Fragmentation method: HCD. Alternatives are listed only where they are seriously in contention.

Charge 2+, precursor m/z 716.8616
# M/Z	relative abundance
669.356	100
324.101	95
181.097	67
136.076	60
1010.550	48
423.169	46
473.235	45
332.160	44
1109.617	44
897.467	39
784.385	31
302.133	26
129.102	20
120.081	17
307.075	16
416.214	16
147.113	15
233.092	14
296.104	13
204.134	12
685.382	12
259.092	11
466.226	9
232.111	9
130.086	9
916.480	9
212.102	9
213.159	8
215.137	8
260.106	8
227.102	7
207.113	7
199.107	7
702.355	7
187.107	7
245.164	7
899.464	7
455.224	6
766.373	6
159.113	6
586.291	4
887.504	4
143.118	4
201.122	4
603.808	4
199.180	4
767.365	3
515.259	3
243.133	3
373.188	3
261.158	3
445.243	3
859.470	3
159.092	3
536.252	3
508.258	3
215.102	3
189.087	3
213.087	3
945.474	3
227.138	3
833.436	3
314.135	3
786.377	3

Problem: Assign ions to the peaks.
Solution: 147.113 (y1) | 204.134 (y2) | 416.214 (y4) | 473.235 (y5) | 669.356 (y7) | 784.385 (y8) | 897.467 (y9) | 1010.550 (y10) | 1109.617 (y11) | 324.101 (b2) | 423.169 (b3) | 536.252 (b4) | 129.102 (y1-H2O) | 130.086 (y1-NH3) | 187.107 (y2-NH3) | 302.133 (y3-NH3) | 455.224 (y5-H2O) | 766.373 (y8-H2O) | 296.104 (a2) | 508.258 (a4) | 213.087 (internal DP) | 213.159 (internal VI) | 232.111 (internal C(cam)V-CO) | 260.106 (internal C(cam)V) | 373.188 (internal C(cam)VI) | 466.226 (internal PVGPD) | 136.076 (imm(Y))

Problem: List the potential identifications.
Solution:
- YC(cam)VILDPVGPDGK | 0.99

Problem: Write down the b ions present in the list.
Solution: b2, b3 and b4.